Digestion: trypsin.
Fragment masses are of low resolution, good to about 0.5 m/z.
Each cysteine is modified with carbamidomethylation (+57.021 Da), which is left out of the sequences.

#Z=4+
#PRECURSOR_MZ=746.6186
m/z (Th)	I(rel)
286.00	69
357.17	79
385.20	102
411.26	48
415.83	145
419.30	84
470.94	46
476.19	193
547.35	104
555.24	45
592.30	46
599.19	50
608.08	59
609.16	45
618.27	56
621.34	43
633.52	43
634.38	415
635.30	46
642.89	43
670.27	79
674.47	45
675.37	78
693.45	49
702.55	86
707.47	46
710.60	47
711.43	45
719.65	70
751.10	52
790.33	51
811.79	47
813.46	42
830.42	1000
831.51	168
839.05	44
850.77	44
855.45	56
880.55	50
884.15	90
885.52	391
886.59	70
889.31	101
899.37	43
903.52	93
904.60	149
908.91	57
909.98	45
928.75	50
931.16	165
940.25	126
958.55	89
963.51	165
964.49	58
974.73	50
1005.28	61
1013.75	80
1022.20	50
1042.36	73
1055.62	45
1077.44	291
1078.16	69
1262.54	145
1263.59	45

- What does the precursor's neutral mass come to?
  2982.445 Da, calculated as (m/z − 1.00728) × 4.

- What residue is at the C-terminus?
  R = arginine.

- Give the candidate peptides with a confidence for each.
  {"DIGVPSGHCYKPFTAFTFQPVSAGFPR": 0.99}

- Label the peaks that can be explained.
  b4 (385.20); y8++ (415.83); y3 (419.30); y4 (476.19); y5 (547.35); y6 (634.38); y6 isotope (635.30); y8 (830.42); y8 isotope (831.51); y16++ (885.52); b16++ (889.31); b17++ (940.25); y9 (958.55); b18++ (1013.75); b19++ (1077.44)